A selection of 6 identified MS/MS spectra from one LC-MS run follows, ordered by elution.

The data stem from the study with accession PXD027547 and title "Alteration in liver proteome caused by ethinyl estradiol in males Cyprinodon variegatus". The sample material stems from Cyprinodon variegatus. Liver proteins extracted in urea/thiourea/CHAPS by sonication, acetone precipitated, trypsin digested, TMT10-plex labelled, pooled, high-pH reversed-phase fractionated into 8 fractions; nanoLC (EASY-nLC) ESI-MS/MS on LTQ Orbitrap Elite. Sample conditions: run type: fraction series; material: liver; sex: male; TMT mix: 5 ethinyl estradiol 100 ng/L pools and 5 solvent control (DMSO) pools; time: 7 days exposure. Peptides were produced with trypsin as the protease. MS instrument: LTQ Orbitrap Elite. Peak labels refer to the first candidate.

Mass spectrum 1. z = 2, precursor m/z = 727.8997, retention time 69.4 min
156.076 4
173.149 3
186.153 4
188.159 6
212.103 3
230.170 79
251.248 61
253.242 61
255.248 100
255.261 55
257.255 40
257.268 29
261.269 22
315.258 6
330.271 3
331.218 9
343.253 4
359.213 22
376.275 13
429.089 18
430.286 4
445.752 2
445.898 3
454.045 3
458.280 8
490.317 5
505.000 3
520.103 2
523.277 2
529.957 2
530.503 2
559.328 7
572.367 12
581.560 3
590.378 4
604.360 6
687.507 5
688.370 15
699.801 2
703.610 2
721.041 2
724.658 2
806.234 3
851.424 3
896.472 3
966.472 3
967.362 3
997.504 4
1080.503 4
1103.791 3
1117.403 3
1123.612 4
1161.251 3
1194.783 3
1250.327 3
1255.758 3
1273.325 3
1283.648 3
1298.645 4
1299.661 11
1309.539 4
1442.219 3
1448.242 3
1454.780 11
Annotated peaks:
  230.170 intact tag
  331.218 a(1)
  359.213 b(1)
  376.275 y(1)
  430.286 a(2)
  458.280 b(2)
  490.317 y(2)
  559.328 b(3)
  604.360 y(3)
  688.370 b(4)
  896.472 y(5)
  997.504 y(6)
  1454.780 p
Putative peptide: (tmt)-EVTEYNNK(tmt) - very likely, 90%

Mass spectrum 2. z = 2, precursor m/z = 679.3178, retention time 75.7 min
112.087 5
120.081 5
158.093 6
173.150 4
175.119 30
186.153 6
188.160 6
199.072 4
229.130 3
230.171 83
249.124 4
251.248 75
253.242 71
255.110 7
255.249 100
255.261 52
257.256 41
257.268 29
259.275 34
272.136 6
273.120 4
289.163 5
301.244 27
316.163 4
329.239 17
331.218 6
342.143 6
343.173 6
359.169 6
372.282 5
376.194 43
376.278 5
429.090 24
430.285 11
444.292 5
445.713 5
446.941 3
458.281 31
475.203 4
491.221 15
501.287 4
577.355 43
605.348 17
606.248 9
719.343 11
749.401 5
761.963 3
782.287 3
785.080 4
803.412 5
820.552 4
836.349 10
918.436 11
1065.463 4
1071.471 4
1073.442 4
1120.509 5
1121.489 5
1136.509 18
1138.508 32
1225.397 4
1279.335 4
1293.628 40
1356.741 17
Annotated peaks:
  112.087 immonium R-NH3
  120.081 immonium F
  158.093 y(1)-NH3
  175.119 y(1)
  230.171 intact tag
  272.136 y(2)-NH3
  289.163 y(2)
  301.244 a(1)
  329.239 b(1)
  359.169 y(3)-NH3
  376.194 y(3)
  430.285 a(2)
  458.281 b(2)
  491.221 y(4)
  577.355 a(3)
  605.348 b(3)
  606.248 y(5)
  803.412 b(5)-CH4SO
  836.349 y(7)-CH4SO
  918.436 b(6)-CH4SO
Putative peptide: (tmt)-VEFM(ox)DDSNR - near certain, 99%

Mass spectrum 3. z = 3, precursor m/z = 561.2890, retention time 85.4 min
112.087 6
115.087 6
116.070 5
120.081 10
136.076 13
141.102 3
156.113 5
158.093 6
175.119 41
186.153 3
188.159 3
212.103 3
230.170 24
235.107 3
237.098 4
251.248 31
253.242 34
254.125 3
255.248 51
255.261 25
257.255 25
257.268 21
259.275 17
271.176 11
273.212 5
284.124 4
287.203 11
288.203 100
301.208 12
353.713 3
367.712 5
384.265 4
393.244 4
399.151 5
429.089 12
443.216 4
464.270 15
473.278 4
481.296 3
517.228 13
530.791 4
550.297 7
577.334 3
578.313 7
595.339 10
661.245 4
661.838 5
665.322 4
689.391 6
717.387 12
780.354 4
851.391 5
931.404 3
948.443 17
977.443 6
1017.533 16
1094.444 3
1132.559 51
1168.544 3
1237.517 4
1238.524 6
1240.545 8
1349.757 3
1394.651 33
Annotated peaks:
  112.087 immonium R-NH3
  120.081 immonium F
  136.076 immonium Y
  158.093 y(1)-NH3
  175.119 y(1)
  230.170 intact tag
  271.176 y(2)-NH3
  273.212 a(1)
  284.124 int PAD
  288.203 y(2)
  301.208 b(1)
  367.712 b(4)^2
  399.151 int PADD
  464.270 b(2)
  550.297 y(4)
  578.313 b(3)
  661.245 int PADDFD
  665.322 y(5)
  717.387 b(4)-NH3
  780.354 y(6)
  851.391 y(7)
  948.443 y(8)
  1017.533 b(7)
  1132.559 b(8)
  1394.651 b(10)
Putative peptide: (tmt)-AYNRPADDFDIR - near certain, 99%

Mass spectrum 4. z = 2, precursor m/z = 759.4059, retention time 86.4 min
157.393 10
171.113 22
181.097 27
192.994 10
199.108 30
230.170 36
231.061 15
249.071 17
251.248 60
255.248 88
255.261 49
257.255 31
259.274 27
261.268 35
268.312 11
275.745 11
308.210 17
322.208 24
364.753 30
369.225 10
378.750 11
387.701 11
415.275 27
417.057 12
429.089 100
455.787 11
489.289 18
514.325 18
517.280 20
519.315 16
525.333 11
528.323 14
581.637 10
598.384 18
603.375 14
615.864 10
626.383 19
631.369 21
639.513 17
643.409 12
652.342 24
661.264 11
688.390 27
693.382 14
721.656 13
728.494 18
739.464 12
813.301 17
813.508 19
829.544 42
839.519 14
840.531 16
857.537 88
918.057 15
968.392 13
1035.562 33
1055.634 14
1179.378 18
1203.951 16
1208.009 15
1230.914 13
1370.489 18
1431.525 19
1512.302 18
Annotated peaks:
  230.170 intact tag
  231.061 y(2)-H2O
  249.071 y(2)
  519.315 b(8)-H2O^2
  525.333 b(3)-NH3
  528.323 b(8)^2
  626.383 b(4)-NH3
  643.409 b(4)
  661.264 y(6)
  739.464 b(5)-NH3
  829.544 a(6)
  839.519 b(6)-H2O
  857.537 b(6)
  1055.634 b(8)
Putative peptide: (tmt)-RGVTITPTVDDD - very likely, 90%

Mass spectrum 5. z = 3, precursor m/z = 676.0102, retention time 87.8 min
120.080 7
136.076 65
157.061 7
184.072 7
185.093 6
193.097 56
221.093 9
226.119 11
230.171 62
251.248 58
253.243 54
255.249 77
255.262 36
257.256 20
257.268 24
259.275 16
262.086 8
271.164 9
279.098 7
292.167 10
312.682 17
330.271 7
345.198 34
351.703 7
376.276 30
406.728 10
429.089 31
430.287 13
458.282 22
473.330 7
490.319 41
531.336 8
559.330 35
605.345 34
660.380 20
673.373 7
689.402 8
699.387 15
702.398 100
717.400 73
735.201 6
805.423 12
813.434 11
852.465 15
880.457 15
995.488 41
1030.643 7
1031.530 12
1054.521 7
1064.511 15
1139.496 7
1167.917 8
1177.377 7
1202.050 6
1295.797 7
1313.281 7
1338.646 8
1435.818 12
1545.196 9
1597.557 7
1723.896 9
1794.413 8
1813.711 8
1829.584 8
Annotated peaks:
  136.076 immonium Y
  193.097 int GY-CO
  221.093 int GY
  226.119 int QP
  230.171 intact tag
  279.098 int YD
  345.198 b(1)
  351.703 y(4)^2
  376.276 y(1)
  406.728 y(5)-H2O^2
  430.287 a(2)
  458.282 b(2)
  490.319 y(2)
  531.336 a(3)
  559.330 b(3)
  605.345 y(3)
  660.380 b(4)
  689.402 a(5)
  699.387 b(5)-H2O
  702.398 y(4)
  717.400 b(5)
  813.434 y(5)-NH3
  852.465 a(6)
  880.457 b(6)
  995.488 b(7)
  1031.530 y(7)
  1064.511 b(8)-H2O
Putative peptide: (tmt)-DLTTGYDSNQPDNK(tmt) - near certain, 99%

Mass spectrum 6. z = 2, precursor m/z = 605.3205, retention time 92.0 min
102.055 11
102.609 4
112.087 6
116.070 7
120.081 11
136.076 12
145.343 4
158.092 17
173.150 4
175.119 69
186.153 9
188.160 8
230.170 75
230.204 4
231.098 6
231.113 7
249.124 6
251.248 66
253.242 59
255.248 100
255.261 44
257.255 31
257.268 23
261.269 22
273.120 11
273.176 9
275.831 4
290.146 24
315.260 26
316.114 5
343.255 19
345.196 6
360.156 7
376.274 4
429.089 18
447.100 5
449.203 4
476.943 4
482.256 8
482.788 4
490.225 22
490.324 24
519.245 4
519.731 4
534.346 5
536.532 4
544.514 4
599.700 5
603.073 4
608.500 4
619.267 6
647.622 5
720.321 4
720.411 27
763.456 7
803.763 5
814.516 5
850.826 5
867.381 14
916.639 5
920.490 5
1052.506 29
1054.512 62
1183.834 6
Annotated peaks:
  102.055 immonium E
  112.087 immonium R-NH3
  120.081 immonium F
  158.092 y(1)-NH3
  175.119 y(1)
  230.170 intact tag
  273.120 y(2)-NH3
  290.146 y(2)
  315.260 a(1)
  316.114 int AED
  343.255 b(1)
  449.203 int FTEA
  490.225 y(4)
  490.324 b(2)
  619.267 y(5)
  720.321 y(6)
  720.411 b(4)
  867.381 y(7)
  920.490 b(6)
Putative peptide: (tmt)-IFTEAEDR - near certain, 99%